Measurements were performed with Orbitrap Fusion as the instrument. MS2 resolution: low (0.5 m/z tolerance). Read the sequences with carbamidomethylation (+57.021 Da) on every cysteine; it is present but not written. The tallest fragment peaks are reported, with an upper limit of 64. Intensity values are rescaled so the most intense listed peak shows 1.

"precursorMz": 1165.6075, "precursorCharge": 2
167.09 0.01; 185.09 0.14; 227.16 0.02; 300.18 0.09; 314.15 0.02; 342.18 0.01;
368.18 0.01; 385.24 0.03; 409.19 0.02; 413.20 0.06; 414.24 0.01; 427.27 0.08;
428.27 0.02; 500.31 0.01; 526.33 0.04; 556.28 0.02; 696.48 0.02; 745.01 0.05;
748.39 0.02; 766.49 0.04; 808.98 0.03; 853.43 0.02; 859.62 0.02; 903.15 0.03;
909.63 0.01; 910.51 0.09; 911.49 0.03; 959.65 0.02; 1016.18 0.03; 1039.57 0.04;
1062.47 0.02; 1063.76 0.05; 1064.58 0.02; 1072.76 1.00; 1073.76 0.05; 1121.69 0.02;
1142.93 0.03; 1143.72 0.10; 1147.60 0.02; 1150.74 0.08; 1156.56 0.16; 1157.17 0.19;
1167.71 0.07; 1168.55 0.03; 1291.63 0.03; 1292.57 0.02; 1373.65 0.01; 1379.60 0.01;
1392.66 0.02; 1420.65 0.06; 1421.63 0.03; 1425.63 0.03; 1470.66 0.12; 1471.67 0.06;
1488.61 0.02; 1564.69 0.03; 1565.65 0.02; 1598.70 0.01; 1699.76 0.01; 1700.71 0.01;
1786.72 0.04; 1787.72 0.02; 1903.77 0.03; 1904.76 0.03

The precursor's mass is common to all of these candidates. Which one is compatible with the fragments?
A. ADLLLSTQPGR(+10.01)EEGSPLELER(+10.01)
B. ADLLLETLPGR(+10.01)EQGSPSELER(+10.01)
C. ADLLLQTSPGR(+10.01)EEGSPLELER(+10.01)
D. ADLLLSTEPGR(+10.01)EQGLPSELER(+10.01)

(A)
Tally of matched b and y ions: 26 for A, 13 for B, 24 for C and 20 for D.

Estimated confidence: secure
Peak assignments:
m/z 167.09: y1-H2O
m/z 185.09: y1
m/z 300.18: b3
m/z 314.15: y2
m/z 385.24: a4
m/z 413.20: b4
m/z 414.24: b4+i
m/z 427.27: y3
m/z 428.27: y3+i
m/z 526.33: b5
m/z 556.28: y4
m/z 745.01: y13^2
m/z 766.49: y6
m/z 808.98: y14^2
m/z 853.43: y7
m/z 903.15: y16^2
m/z 910.51: y8
m/z 1016.18: y18^2
m/z 1039.57: y9
m/z 1063.76: y19-H2O^2
m/z 1072.76: y19^2
m/z 1156.56: precursor-H2O^2
m/z 1291.63: b12
m/z 1292.57: b12+i
m/z 1420.65: b13
m/z 1421.63: b13+i
m/z 1470.66: y13-H2O
m/z 1564.69: b15
m/z 1565.65: b15+i